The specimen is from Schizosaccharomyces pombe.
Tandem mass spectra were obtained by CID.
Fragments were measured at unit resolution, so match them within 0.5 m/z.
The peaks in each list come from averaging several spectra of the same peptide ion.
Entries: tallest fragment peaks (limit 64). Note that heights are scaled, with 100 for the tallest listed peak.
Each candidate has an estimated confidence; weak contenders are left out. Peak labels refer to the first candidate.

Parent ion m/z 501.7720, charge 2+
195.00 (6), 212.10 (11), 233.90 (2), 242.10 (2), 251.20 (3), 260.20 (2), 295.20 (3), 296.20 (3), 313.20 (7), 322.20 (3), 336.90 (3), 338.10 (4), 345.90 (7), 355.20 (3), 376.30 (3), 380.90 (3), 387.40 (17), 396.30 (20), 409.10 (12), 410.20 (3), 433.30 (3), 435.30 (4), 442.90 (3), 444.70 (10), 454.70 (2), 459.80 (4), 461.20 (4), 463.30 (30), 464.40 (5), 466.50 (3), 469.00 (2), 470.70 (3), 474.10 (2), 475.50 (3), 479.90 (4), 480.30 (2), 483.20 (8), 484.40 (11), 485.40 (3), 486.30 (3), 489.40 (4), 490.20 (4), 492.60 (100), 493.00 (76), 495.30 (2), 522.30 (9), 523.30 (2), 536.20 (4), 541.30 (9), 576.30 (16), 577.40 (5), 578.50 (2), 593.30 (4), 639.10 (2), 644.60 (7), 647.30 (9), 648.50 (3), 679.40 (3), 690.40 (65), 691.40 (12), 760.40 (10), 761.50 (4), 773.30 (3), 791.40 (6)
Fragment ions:
- 322.20: y2
- 435.30: y3
- 593.30: y5
- 690.40: y6
- 791.40: y7
- 396.30: y7^2
- 444.70: y8^2
- 212.10: b2
- 313.20: b3
- 576.30: y5-17
- 387.40: y7-18^2
- 195.00: b2-17
- 295.20: b3-18
- 492.60: parent-18^2
- 577.40: y5-17+i
- 691.40: y6+i
Hits:
#1 NPTPGTLFR, firm
Mods: none; Formula: C45H71N13O13; Explained intensity: 49%; Backbone bonds with an ion: 6 of 8; Source protein: [Pyruvate dehydrogenase (acetyl-transferring)] kinase, mitochondrial (pkp1, Q9P6P9); Residues: 34-42; Organism: Schizosaccharomyces pombe; Stretches of unproven order: G5-T6, F8-R9